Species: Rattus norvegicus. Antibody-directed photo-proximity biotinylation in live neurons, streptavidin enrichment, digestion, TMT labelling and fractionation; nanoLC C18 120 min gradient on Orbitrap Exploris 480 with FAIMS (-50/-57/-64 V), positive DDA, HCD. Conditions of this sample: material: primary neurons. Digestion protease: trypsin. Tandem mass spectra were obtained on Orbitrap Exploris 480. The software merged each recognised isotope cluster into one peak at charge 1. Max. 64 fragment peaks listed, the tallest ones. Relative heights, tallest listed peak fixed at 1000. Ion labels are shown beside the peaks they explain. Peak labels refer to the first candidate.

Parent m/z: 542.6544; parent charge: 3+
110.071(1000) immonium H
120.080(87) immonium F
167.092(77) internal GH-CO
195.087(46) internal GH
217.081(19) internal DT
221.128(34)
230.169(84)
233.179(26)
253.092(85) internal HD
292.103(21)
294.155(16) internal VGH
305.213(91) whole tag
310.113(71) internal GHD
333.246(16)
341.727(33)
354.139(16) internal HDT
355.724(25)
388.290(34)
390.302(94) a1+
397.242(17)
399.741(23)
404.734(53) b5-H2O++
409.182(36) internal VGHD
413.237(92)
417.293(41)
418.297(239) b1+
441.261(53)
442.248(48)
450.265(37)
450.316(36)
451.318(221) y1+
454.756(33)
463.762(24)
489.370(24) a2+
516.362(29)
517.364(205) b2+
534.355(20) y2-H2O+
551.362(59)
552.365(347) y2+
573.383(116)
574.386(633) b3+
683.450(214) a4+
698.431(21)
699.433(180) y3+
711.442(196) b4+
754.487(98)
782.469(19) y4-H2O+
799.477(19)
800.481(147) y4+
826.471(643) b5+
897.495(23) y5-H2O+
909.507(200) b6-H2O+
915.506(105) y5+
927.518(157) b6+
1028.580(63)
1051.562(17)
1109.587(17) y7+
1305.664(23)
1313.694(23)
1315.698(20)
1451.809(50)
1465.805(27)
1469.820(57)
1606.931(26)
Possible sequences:
* (tmtpro)-LVGHDTFTK(tmtpro) 99%
Modified residues: a TMTpro tag on the N-terminus and a TMTpro tag on K9
Chemical formula: C62[13C]14H122N14[15N]4O20
Calculated monoisotopic mass: 1624.9434 Da
Matched intensity: 80%
Bond coverage: 8 of 8
Organism: Streptomyces avidinii
Specificity: one end was not made by the enzyme
Order not shown by the fragments: none